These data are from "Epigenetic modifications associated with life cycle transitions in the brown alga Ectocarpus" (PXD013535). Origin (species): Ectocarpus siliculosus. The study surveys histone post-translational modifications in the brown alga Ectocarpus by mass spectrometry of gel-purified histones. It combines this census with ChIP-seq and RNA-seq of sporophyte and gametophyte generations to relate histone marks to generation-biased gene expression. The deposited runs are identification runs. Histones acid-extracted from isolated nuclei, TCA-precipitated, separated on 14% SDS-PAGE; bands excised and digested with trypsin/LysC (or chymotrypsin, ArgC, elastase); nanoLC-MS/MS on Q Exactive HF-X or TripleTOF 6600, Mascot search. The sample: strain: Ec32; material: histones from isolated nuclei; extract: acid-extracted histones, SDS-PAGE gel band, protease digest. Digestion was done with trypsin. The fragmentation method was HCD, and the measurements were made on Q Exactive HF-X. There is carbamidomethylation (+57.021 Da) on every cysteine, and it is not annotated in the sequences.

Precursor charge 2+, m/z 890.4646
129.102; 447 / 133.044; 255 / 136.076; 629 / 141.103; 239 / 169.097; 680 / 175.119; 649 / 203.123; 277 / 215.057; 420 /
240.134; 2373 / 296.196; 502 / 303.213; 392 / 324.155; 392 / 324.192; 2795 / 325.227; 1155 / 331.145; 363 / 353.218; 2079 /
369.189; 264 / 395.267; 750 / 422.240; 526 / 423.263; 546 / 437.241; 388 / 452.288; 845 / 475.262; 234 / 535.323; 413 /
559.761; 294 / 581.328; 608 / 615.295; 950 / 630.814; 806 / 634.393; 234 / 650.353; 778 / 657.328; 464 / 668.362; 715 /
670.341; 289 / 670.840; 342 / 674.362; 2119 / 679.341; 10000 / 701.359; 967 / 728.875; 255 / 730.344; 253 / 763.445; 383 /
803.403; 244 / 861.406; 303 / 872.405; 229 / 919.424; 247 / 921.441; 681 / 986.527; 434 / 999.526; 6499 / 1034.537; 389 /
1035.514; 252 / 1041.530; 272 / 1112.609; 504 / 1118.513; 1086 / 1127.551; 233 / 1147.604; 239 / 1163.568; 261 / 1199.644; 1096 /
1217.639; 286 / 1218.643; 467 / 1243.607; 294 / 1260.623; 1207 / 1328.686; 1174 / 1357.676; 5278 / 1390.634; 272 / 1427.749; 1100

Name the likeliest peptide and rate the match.
(pyro)-QIVVPPELGYPEGDRK
Confidence: 0.99

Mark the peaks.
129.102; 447 [y1-H2O] / 133.044; 255 [?] / 136.076; 629 [immonium Y] / 141.103; 239 [?] / 169.097; 680 [?] / 175.119; 649 [?] / 203.123; 277 [?] / 215.057; 420 [?] /
240.134; 2373 [?] / 296.196; 502 [a3] / 303.213; 392 [y2] / 324.155; 392 [PPE internal] / 324.192; 2795 [b3] / 325.227; 1155 [?] / 331.145; 363 [?] / 353.218; 2079 [?] /
369.189; 264 [?] / 395.267; 750 [a4] / 422.240; 526 [?] / 423.263; 546 [b4] / 437.241; 388 [PPEL internal] / 452.288; 845 [?] / 475.262; 234 [y4] / 535.323; 413 [?] /
559.761; 294 [?] / 581.328; 608 [?] / 615.295; 950 [?] / 630.814; 806 [y11 2+] / 634.393; 234 [?] / 650.353; 778 [?] / 657.328; 464 [PPELGY internal] / 668.362; 715 [?] /
670.341; 289 [y12-H2O 2+] / 670.840; 342 [y12-H2O 2+ M+1] / 674.362; 2119 [?] / 679.341; 10000 [y12 2+] / 701.359; 967 [y6] / 728.875; 255 [y13 2+] / 730.344; 253 [?] / 763.445; 383 [?] /
803.403; 244 [?] / 861.406; 303 [?] / 872.405; 229 [?] / 919.424; 247 [?] / 921.441; 681 [y8] / 986.527; 434 [?] / 999.526; 6499 [?] / 1034.537; 389 [?] /
1035.514; 252 [?] / 1041.530; 272 [?] / 1112.609; 504 [?] / 1118.513; 1086 [?] / 1127.551; 233 [?] / 1147.604; 239 [?] / 1163.568; 261 [y10] / 1199.644; 1096 [?] /
1217.639; 286 [?] / 1218.643; 467 [?] / 1243.607; 294 [y11-NH3] / 1260.623; 1207 [y11] / 1328.686; 1174 [?] / 1357.676; 5278 [y12] / 1390.634; 272 [?] / 1427.749; 1100 [?]